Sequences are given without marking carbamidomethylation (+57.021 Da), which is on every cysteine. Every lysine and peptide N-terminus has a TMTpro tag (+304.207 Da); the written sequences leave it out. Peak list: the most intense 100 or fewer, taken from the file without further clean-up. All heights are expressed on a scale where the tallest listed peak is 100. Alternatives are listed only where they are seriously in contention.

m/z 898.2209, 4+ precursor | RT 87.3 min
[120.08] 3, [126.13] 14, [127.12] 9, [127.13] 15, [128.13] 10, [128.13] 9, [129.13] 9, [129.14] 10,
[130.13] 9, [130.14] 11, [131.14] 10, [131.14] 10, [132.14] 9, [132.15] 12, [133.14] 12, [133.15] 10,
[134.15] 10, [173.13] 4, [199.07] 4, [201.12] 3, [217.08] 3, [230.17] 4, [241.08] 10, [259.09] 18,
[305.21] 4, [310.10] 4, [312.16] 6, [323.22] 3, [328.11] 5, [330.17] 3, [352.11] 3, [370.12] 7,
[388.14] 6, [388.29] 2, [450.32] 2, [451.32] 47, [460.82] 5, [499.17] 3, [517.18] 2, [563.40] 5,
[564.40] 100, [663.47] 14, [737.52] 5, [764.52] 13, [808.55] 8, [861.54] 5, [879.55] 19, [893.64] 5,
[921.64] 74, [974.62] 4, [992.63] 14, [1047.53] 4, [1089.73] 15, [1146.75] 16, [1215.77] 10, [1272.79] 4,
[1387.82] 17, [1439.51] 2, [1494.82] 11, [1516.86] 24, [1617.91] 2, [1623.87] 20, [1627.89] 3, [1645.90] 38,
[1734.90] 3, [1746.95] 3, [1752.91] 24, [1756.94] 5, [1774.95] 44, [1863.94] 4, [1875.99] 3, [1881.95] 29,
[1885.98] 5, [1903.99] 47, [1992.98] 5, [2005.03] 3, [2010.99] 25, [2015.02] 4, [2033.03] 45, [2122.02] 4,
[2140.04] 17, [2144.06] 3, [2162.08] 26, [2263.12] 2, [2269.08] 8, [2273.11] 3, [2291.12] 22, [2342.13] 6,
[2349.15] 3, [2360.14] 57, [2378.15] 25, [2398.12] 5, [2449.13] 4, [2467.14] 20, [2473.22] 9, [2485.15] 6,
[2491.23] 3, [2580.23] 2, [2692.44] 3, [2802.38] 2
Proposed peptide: unassigned
Observed mass: 3588.854 Da

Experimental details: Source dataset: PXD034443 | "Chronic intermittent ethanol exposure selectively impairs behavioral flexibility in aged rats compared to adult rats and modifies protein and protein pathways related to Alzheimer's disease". Species: Rattus norvegicus. Conditions of this sample: material: hippocampus; time: young adult (8 weeks old at start); tmt mix: ethanol gavage and water gavage rats; fraction: 21. Proteolytic enzyme: trypsin. Measured on Q Exactive HF.